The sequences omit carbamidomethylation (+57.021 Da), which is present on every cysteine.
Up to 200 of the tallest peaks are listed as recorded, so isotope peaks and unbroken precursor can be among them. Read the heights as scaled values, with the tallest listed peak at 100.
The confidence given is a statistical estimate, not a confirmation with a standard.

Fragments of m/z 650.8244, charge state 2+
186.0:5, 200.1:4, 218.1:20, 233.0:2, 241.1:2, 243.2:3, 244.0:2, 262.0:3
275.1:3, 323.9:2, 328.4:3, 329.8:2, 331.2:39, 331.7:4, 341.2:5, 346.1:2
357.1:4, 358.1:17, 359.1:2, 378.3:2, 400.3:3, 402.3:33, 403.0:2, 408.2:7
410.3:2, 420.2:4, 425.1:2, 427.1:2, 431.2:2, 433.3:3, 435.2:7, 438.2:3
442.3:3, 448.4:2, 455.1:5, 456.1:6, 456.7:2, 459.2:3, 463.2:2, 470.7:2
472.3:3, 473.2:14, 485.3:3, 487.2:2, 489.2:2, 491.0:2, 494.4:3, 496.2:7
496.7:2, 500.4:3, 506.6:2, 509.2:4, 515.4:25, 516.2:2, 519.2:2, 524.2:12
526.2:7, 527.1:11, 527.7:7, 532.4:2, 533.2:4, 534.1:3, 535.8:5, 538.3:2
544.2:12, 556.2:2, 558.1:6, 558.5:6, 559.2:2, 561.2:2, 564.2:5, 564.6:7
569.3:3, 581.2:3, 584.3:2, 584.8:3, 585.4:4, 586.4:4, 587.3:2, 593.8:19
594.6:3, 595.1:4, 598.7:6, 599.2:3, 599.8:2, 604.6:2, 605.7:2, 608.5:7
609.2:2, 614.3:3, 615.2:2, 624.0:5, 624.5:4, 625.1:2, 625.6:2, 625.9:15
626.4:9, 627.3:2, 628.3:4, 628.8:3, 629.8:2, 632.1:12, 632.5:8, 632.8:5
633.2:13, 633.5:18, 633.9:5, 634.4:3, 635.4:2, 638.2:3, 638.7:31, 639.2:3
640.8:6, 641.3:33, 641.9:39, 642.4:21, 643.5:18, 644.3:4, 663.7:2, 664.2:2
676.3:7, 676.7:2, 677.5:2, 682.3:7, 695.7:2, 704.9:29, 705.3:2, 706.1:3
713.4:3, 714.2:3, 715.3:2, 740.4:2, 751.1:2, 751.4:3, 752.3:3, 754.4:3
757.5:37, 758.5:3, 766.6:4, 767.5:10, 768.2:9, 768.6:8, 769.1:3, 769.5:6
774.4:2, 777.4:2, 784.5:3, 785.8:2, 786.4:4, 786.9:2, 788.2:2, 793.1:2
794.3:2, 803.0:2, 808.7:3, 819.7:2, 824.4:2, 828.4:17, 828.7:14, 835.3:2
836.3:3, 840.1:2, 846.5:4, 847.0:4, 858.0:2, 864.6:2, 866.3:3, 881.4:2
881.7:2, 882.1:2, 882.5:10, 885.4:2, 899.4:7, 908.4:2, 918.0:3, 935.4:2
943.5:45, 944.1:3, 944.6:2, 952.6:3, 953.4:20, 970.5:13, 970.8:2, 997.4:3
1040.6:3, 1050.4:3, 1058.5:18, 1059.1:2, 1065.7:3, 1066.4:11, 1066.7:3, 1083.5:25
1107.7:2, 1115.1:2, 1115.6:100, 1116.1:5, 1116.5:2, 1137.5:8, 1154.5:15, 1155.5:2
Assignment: NAGDDANQLALAK (secure)
Theoretical neutral mass: 1299.6419 Da
Mass error: -5.9 ppm
Backbone bonds with an ion: 11 of 12
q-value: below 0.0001
Peak identities:
| m/z | ion |
|---|---|
| 218.1 | y2 +AK |
| 331.2 | y3 +L |
| 402.3 | y4 +A |
| 515.4 | y5 +L |
| 757.5 | y7 +NQ |
| 828.4 | y8 +A |
| 943.5 | y9 +D |
| 1058.5 | y10 +D |
| 1115.6 | y11 +G |
| 593.8 | y12^2 +A |
| 358.1 | b4 |
| 473.2 | b5 +D |
| 544.2 | b6 +A |
| 786.4 | b8 +NQ |
| 899.4 | b9 +L |
| 970.5 | b10 +A |
| 1083.5 | b11 +L |
| 1154.5 | b12 +A |
| 626.4 | y6-17 |
| 1040.6 | y10-18 |
| 341.2 | b4-17 |
| 456.1 | b5-17 |
| 526.2 | b6-18 |
| 527.1 | b6-17 |
| 768.2 | b8-18 |
| 881.4 | b9-18 |
| 882.5 | b9-17 |
| 953.4 | b10-17 |
| 1137.5 | b12-17 |
| 641.9 | p-18^2 |
| 359.1 | b4 M+1 |
| 627.3 | y6-17 M+1 |
| 758.5 | y7 M+1 |
| 1155.5 | b12 M+1 |

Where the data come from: Source organism: Prymnesium parvum. Proteolysis was carried out with trypsin. Instrument = Orbitrap Fusion; fragmentation = CID. The fragment scans are low resolution (about ±0.5 m/z).